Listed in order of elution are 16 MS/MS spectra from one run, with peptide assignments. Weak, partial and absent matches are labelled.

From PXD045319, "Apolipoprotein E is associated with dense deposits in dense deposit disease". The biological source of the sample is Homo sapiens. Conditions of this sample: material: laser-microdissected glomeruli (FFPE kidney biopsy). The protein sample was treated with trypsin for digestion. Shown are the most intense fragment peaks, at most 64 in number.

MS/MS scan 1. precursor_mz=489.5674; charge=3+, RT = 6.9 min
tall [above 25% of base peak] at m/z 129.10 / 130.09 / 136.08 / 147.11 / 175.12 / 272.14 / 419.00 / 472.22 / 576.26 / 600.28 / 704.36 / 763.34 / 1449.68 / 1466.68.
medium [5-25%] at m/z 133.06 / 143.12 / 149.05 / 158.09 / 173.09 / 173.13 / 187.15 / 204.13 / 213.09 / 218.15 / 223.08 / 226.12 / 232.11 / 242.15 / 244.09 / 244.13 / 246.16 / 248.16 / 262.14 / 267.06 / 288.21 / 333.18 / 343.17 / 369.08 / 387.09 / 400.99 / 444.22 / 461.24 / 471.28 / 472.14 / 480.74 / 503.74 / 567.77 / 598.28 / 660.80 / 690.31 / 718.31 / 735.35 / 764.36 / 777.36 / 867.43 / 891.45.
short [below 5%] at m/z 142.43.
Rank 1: RN(+0.98)AEQYKDQADK - 90%
Calculated monoisotopic mass: 1465.6797 Da
Intensity explained: 56%
Ions assigned: y1-H2O+ = 129.10 | y5+ = 576.26 | b5+ = 600.28 | b2+ = 272.14 | y1+ = 147.11 | b4+ = 472.22 | Imm-Y = 136.08 | y1-NH3+ = 130.09 | b6+ = 763.34 | y6+ = 704.36 | y4-NH3+ = 444.22 | b3+ = 343.17 | a6+ = 735.35 | b8++ = 503.74 | y7+ = 867.43 | y10++ = 598.28 | y4+ = 461.24 | internal DQ = 244.09 | y2+ = 262.14 | y3+ = 333.18 | y2-H2O+ = 244.13 | b7+ = 891.45 | b11++ = 660.80 | b9++ = 567.77

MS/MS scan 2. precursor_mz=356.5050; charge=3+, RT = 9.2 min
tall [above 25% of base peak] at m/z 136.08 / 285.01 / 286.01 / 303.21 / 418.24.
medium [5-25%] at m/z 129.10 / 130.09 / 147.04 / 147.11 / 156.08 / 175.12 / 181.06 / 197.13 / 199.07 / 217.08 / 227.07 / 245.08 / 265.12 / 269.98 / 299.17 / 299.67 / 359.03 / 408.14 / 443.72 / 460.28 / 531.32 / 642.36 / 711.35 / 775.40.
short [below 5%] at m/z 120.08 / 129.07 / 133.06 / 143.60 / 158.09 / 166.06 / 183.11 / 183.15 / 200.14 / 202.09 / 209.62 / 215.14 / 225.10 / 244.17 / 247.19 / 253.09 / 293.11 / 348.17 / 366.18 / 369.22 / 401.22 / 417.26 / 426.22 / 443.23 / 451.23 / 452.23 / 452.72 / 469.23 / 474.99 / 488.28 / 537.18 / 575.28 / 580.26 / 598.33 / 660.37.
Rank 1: YEDEISK(+27.99)R - 45% / YEDEIS(+27.99)KR - 45%
Ions assigned, taking the likeliest candidate: Imm-Y = 136.08 | y3+ = 418.24 | y1+ = 175.12 | y4+ = 531.32 | a2+ = 265.12 | y5-H2O+ = 642.36 | y6+ = 775.40 | y7-H2O++ = 443.72 | b3+ = 408.14 | y5+ = 660.37 | y3++ = 209.62 | y3-NH3+ = 401.22 | b2+ = 293.11 | y7++ = 452.72 | y1-NH3+ = 158.09 | b4+ = 537.18

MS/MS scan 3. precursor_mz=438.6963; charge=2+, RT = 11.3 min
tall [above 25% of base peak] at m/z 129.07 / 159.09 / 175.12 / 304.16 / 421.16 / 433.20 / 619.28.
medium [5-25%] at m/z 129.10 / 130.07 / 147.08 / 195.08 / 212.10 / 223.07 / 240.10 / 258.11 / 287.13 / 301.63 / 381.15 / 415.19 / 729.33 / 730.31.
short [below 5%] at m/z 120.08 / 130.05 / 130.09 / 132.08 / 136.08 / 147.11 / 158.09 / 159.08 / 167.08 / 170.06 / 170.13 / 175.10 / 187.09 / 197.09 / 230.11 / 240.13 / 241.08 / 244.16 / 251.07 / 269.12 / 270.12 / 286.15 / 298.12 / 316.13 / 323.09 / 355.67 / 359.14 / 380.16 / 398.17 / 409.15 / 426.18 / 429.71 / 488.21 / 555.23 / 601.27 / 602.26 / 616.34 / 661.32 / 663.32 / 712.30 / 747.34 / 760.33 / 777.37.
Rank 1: QAQDEER with an M+1 precursor - 75% / ENPTMER - 5%
Ions assigned, taking the likeliest candidate: y2+ = 304.16 | y3+ = 433.20 | y1+ = 175.12 | y3-H2O+ = 415.19 | y6-NH3+ = 730.31 | y2-NH3+ = 287.13 | y1-NH3+ = 158.09 | y2-H2O+ = 286.15 | y6+ = 747.34

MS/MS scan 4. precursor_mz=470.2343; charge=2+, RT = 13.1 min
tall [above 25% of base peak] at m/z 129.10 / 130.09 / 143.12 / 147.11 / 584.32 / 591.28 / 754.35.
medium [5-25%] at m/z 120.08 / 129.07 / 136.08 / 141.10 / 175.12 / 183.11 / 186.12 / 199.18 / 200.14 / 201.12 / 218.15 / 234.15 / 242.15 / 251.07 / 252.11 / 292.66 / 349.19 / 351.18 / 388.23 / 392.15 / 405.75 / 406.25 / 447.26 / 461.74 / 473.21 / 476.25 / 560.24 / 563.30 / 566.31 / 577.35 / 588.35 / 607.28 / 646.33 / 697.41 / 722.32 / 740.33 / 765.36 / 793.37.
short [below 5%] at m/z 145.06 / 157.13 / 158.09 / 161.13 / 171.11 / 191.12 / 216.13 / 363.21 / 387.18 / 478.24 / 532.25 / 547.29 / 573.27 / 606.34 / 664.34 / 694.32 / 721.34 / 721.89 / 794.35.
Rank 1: unassigned

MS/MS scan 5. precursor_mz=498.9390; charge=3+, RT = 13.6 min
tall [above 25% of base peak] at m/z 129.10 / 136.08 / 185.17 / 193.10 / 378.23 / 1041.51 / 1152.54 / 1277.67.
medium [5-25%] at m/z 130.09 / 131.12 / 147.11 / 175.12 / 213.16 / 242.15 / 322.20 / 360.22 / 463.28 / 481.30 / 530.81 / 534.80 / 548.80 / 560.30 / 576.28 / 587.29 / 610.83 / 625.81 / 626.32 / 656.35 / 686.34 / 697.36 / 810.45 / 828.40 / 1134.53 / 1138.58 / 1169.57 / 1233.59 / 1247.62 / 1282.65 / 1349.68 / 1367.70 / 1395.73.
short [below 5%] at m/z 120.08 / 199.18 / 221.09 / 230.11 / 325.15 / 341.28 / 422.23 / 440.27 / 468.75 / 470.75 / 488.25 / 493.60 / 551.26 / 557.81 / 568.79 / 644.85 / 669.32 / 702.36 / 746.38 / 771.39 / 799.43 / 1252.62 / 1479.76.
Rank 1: VLLQGK(+27.99)GDSEHKR - 85%
Calculated monoisotopic mass: 1493.7950 Da
Intensity explained: 31%
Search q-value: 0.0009
Ions assigned: y9+ = 1041.51 | y10-NH3+ = 1152.54 | a2+ = 185.17 | y11+ = 1282.65 | y7+ = 828.40 | y10+ = 1169.57 | y5+ = 656.35 | b2+ = 213.16 | y10-H2O++ = 576.28 | y12+ = 1395.73 | y1+ = 175.12 | y3+ = 440.27

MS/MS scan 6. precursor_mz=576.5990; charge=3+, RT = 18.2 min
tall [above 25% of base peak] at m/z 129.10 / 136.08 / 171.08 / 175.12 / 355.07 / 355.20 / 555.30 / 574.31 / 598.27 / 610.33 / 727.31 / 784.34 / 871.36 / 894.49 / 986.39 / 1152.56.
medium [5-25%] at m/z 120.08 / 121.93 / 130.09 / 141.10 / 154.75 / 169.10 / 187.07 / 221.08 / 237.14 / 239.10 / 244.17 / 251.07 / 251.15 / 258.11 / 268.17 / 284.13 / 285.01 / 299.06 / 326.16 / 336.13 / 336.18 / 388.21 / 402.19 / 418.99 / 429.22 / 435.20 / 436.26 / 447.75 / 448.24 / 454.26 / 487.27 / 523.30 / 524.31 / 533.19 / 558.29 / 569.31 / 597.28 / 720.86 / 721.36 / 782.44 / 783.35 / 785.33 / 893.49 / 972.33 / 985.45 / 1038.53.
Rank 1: not identified

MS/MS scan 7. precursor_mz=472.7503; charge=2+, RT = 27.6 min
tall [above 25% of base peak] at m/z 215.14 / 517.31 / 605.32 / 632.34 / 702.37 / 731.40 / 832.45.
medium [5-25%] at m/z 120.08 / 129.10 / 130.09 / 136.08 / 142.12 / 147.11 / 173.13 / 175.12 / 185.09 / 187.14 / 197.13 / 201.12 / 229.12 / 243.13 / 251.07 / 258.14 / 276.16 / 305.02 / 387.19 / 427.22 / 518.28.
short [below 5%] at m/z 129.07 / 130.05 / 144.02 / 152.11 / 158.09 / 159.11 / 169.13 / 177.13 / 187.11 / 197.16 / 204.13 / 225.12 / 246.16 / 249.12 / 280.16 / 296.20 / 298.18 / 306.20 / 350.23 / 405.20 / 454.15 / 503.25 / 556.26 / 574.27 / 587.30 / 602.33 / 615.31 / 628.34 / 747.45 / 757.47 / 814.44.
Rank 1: ELPSLEQ(+0.98)K - 99%
Calculated monoisotopic mass: 943.4862 Da
Intensity explained: 43%
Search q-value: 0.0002
Ions assigned: y6+ = 702.37 | a2+ = 215.14 | y5+ = 605.32 | y1-H2O+ = 129.10 | y1+ = 147.11 | y4+ = 518.28 | y1-NH3+ = 130.09 | y2+ = 276.16 | b4+ = 427.22 | y3-H2O+ = 387.19 | b2+ = 243.13 | y2-H2O+ = 258.14 | internal LPS = 298.18 | internal LPS-H2O = 280.16 | y3+ = 405.20 | b2-H2O+ = 225.12 | y5-H2O+ = 587.30

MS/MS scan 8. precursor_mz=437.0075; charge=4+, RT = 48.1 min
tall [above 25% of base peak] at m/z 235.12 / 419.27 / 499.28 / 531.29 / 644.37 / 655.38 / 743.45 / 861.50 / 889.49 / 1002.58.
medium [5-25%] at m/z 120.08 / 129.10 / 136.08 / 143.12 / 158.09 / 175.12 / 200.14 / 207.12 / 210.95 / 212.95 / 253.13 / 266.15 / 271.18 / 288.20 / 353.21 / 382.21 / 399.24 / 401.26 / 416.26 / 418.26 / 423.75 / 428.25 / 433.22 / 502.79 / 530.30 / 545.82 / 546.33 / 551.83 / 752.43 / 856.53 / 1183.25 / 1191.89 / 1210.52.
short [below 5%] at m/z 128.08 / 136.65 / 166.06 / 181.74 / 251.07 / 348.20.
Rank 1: KAGK(+42.01)LDPHLVLDQLR - 85%
Calculated monoisotopic mass: 1743.9996 Da
Intensity explained: 68%
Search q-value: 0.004
Ions assigned: b8+ = 889.49 | a8+ = 861.50 | b6+ = 655.38 | y5+ = 644.37 | y4+ = 531.29 | y6+ = 743.45 | internal PH = 235.12 | b9+ = 1002.58 | b3-H2O++ = 120.08 | y3+ = 416.26 | y1+ = 175.12 | y3-NH3+ = 399.24 | y7+ = 856.53 | b2+ = 200.14 | b7+ = 752.43 | y2+ = 288.20 | internal PH-CO = 207.12 | y9++ = 545.82 | y2-NH3+ = 271.18 | Imm-K(ac) = 143.12 | y1-NH3+ = 158.09 | y4++ = 266.15 | internal PHL = 348.20

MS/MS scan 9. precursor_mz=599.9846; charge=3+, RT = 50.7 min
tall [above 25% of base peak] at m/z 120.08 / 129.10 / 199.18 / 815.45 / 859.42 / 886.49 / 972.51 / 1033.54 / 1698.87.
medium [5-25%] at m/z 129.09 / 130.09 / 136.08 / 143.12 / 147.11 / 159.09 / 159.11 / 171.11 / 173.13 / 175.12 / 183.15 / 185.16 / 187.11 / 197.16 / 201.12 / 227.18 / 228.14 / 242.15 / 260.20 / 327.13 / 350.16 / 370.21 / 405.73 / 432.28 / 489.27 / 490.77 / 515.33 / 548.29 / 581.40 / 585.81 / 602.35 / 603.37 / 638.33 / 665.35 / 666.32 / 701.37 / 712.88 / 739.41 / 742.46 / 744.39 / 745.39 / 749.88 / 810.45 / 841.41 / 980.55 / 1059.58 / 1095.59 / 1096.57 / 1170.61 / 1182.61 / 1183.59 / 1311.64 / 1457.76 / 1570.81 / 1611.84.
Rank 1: VSLDVNHFAPDE(+14.02)LTVK - 60%
Ions assigned: y1-H2O+ = 129.10 | Imm-F = 120.08 | y15+ = 1698.87 | y8+ = 886.49 | y7+ = 815.45 | y9+ = 1033.54 | y1+ = 147.11 | y14+ = 1611.84 | a2+ = 159.11 | y15-NH3++ = 841.41 | b2+ = 187.11 | y1-NH3+ = 130.09 | y13++ = 749.88 | y5+ = 603.37 | y6-NH3+ = 701.37 | y10+ = 1170.61 | y10++ = 585.81

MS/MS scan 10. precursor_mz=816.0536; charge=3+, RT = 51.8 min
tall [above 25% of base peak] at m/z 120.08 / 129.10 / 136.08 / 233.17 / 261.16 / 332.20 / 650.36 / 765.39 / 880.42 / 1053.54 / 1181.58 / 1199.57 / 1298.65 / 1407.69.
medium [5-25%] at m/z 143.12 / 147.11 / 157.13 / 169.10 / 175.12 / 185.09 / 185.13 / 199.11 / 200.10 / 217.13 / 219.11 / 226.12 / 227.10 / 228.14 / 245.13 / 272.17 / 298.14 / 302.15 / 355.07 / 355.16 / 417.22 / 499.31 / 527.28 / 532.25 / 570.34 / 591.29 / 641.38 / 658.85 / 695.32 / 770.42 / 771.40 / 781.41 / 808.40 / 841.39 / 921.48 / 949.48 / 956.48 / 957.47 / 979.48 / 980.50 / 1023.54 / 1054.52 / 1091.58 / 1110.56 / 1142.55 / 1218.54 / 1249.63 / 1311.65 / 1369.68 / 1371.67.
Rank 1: DSPSSTAFPFPEAGPGEEAAGAPVR with an M+2 precursor - 90%
Calculated monoisotopic mass: 2443.1292 Da
Intensity explained: 26%
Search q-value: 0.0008
Ions assigned: Imm-F = 120.08 | y15+ = 1407.69 | y13+ = 1181.58 | y11+ = 1053.54 | y7+ = 641.38 | y1+ = 175.12 | y5+ = 499.31 | y12+ = 1110.56 | internal AAG = 200.10 | internal PEA = 298.14 | y11++ = 527.28 | y8+ = 770.42 | internal AGP = 226.12 | y10+ = 956.48 | internal PEAG = 355.16 | y6+ = 570.34

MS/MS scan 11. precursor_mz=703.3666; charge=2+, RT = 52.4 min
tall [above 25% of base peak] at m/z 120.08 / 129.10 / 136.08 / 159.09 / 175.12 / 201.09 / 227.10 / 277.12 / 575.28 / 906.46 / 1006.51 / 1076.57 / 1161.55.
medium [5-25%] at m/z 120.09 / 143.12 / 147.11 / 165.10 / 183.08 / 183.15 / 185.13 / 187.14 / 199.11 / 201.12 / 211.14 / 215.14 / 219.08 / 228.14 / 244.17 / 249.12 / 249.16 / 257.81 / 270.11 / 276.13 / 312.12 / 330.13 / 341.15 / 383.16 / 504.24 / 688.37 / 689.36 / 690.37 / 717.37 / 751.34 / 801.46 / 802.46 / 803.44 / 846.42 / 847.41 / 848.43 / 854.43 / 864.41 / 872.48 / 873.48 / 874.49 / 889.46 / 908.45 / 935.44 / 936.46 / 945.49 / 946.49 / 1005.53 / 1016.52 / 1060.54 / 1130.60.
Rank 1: FQ(+0.98)LAVEALEQEK - 60%
Ions assigned: Imm-F = 120.08 | y1-H2O+ = 129.10 | b2+ = 277.12 | b8+ isotope = 874.49 | y9+ = 1016.52 | b8+ = 873.48 | b6+ = 689.36 | a2+ = 249.12 | y7+ = 846.42 | y1+ = 147.11 | y8+ = 945.49 | y6+ = 717.37

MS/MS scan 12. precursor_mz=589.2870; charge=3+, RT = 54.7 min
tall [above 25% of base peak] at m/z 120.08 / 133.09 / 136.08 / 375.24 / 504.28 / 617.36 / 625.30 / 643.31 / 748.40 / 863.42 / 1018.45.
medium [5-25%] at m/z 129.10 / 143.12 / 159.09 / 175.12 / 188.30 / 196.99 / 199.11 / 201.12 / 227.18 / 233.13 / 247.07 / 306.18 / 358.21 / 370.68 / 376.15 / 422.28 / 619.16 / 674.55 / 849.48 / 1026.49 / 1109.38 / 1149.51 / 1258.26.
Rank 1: YK(+14.02)SYSPYDMLESIR - 85%
Calculated monoisotopic mass: 1764.8393 Da
Intensity explained: 75%
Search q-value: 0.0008
Ions assigned: y4+ = 504.28 | y7+ = 863.42 | y5+ = 617.36 | b5+ = 643.31 | b8+ = 1018.45 | y6+ = 748.40 | b5-H2O+ = 625.30 | Imm-Y = 136.08 | y3+ = 375.24 | y1+ = 175.12 | b6++ = 370.68 | internal PYD = 376.15 | y8+ = 1026.49 | internal SI = 201.12 | y3-NH3+ = 358.21 | internal DM = 247.07 | b2+ = 306.18

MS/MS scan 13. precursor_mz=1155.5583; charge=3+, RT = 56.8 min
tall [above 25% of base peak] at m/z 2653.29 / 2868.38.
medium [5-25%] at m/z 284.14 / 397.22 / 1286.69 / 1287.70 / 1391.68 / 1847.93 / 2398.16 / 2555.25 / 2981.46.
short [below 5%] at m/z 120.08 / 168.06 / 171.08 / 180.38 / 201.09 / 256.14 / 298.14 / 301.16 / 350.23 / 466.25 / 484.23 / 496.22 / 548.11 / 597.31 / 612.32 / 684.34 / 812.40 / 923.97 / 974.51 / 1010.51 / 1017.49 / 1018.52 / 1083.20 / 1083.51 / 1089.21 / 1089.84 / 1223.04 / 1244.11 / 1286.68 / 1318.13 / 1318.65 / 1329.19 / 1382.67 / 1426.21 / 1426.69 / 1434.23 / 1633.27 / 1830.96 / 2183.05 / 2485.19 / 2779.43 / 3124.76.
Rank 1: unassigned

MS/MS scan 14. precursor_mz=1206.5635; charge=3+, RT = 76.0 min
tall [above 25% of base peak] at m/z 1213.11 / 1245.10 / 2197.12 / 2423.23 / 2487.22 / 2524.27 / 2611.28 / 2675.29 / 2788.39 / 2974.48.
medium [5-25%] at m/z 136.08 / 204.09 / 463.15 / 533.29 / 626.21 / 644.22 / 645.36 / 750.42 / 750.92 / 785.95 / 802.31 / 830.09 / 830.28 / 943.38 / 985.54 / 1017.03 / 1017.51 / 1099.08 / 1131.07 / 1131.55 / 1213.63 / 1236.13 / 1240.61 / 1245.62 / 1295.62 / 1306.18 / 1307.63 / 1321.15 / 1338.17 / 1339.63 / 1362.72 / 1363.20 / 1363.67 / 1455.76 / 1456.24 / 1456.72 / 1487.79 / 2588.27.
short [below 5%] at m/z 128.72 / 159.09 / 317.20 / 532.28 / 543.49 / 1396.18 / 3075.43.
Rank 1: N(+0.98)DYSYWLSTPEPMPM(+15.99)SMAPITGENIRPFISR - 35% / N(+0.98)DYSYWLSTPEPMPMSM(+15.99)APITGENIRPFISR - 30% / N(+0.98)DYSYWLSTPEPMP(+15.99)MSMAPITGENIRPFISR - 15% / N(+0.98)DYSYWLSTPEPM(+15.99)PMSMAPITGENIRPFISR - 5%
Ions assigned, taking the likeliest candidate: y22+ = 2487.22 | y22-CH4SO+ = 2423.23 | y24+ = 2675.29 | y25+ = 2788.39 | y23-CH4SO+ = 2524.27 | y20-CH4SO+ = 2197.12 | y26+ = 2974.48 | y20++ = 1131.07 | y23+ = 2588.27 | b7+ = 943.38 | y24++ = 1338.17 | b5-H2O+ = 626.21 | b6+ = 830.28 | y13++ isotope = 750.92 | Imm-Y = 136.08 | y8-NH3+ = 985.54 | a6+ = 802.31 | y18++ = 1017.03 | b4-H2O+ = 463.15 | y14++ = 785.95 | y11++ = 645.36 | b5+ = 644.22 | y13++ = 750.42 | Imm-W = 159.09

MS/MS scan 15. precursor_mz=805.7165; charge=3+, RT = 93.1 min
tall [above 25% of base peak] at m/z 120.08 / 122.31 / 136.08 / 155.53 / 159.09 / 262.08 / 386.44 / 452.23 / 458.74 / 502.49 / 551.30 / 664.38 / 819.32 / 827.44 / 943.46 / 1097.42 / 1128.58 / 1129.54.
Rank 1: NM(+15.99)AWNWIQLNWDYLVNRY - 90%
Calculated monoisotopic mass: 2414.1266 Da
Intensity explained: 52%
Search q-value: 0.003
Cleavage: one end was not made by the enzyme
Ions assigned: y6+ = 827.44 | Imm-W = 159.09 | Imm-Y = 136.08 | b2+ = 262.08 | y5+ = 664.38 | b6+ = 819.32 | y3+ = 452.23 | y4+ = 551.30

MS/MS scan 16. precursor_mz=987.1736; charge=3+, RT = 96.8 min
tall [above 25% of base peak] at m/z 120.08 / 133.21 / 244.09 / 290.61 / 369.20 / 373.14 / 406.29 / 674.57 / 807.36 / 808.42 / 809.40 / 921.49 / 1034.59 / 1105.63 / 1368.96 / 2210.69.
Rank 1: DQEVNFQEYVTFLGALALIYNEALK(+14.02)G - 30% / DQEVNFQEYVTFLGALALIYNE(+14.02)ALKG - 10%
Ions assigned, taking the likeliest candidate: Imm-F = 120.08 | y7+ = 808.42 | b2+ = 244.09 | y8+ = 921.49 | y9+ = 1034.59 | b3+ = 373.14 | y10+ = 1105.63